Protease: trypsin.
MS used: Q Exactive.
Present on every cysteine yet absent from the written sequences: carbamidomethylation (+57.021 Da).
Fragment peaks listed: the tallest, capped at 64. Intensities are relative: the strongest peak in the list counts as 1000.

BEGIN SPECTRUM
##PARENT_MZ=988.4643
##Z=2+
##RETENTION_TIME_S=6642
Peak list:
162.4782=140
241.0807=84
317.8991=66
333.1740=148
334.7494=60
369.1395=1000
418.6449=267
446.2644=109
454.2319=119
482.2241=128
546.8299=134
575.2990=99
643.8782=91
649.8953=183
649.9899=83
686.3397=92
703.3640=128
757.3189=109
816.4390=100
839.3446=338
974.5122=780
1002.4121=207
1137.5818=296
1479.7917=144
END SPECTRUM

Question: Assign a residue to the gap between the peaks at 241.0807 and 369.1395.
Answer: Gap 128.0588: glutamine (Q), residue mass 128.0586.

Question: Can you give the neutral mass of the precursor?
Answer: 1974.914 Da, which is the difference m/z − 1.00728 multiplied by 2.

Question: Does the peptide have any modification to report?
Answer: Yes, cyclisation to pyroglutamate on the N-terminus.

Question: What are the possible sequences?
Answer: [Gln->pyro-Glu]-QEQIDNQYGTLQELGEK
Confidence: 0.99

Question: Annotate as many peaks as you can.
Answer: 241.0807 is b2, 333.1740 is y3, 369.1395 is b3, 446.2644 is y4, 482.2241 is b4, 575.2990 is y5, 686.3397 is y6-NH3, 703.3640 is y6, 816.4390 is y7, 839.3446 is b7, 974.5122 is y9, 1002.4121 is b8, 1137.5818 is y10

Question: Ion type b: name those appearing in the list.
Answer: b2, b3, b4, b7 and b8.

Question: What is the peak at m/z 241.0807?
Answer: m/z 241.0807 represents b2, namely the first 2 residues (QE), charge 1+.

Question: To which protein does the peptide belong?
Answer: Spectrin alpha chain, non-erythrocytic 1 isoform X4 (sptan1, A0A6P6IWZ1, Carassius auratus), residues 1046 to 1062.

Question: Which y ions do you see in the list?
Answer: y3, y4, y5, y6, y7, y9 and y10.